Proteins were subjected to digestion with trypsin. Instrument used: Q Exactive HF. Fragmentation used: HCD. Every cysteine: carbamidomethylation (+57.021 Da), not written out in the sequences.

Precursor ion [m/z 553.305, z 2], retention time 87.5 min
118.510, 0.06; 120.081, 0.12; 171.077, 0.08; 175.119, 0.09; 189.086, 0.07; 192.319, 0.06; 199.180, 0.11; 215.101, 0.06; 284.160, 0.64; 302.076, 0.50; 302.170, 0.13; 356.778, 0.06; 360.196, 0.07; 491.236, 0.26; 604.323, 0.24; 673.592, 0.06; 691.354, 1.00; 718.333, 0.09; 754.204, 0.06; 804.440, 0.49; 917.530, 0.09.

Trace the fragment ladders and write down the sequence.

With m/z 553.305 and charge 2+, the precursor has a neutral mass of 1104.595 Da.

Here is the y series, read from the C-terminus and starting from water plus a proton (19.018):
y1 175.119: +156.101 = R
y3 360.196: +185.077 = a gap that fits A + N, or G + Q (order open)
y4 491.236: +131.040 = M
y5 604.323: +113.087 = L/I
y6 691.354: +87.031 = S
y7 804.440: +113.086 = L/I
y8 917.530: +113.090 = L/I
Gap between the last y ion and the whole peptide (MH+): 188.07 = a gap that fits G + M, or S + T (order open)

b fragments, read from the N-terminus, starting with one proton (1.007):
b2 189.086: +188.079 = a gap that fits G + M, or S + T (order open)
b3 302.170: +113.084 = L/I

So far the sequence reads (188.079 Da)LLSLM(185.077 Da)R, with masses in place of the unread parts. Read L as L or I.

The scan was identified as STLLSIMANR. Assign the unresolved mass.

188.079 Da is ST, whose residues add up to 188.080.
185.077 Da is AN, whose residues add up to 185.080.
The peptide's calculated mass is 1104.596 Da.

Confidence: 0.99
Fragment annotation: 171.077 [b2-H2O]; 175.119 [y1]; 189.086 [b2]; 284.160 [b3-H2O]; 302.170 [b3]; 360.196 [y3]; 491.236 [y4]; 604.323 [y5]; 691.354 [y6]; 804.440 [y7]; 917.530 [y8]